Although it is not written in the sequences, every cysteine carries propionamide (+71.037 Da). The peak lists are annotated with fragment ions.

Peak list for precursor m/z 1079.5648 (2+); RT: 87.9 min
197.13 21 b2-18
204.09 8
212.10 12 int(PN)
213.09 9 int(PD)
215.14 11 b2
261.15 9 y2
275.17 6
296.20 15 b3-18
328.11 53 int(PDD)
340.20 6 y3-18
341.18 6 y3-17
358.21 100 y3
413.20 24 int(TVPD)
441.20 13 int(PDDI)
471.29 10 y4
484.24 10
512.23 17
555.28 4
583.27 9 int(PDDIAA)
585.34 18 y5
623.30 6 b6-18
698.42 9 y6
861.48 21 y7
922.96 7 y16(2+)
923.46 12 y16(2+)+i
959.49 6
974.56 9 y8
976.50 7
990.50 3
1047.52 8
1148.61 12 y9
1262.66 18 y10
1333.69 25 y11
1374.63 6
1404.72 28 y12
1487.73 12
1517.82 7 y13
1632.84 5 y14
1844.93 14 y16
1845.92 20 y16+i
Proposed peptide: LTVPDDIAANCIYLNIPNK
Certainty: almost certain, 99%
Modifications: only the fixed ones | Theoretical neutral mass: 2157.1140 Da | Explained intensity: 85% | Organism: Homo sapiens | Precursor neutral mass: 2157.115 Da | Order taken from the database: L1-T2, P4-D5, N18-K19

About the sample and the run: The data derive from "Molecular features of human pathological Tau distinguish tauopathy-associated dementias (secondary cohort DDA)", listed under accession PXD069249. Sample from Homo sapiens. Recorded for this sample: material: brain tissue, Brodmann area 39; extract: sarkosyl-insoluble fraction; clinical group: Pick's disease. For digestion, trypsin was used. Instrument: Q Exactive HF, HCD.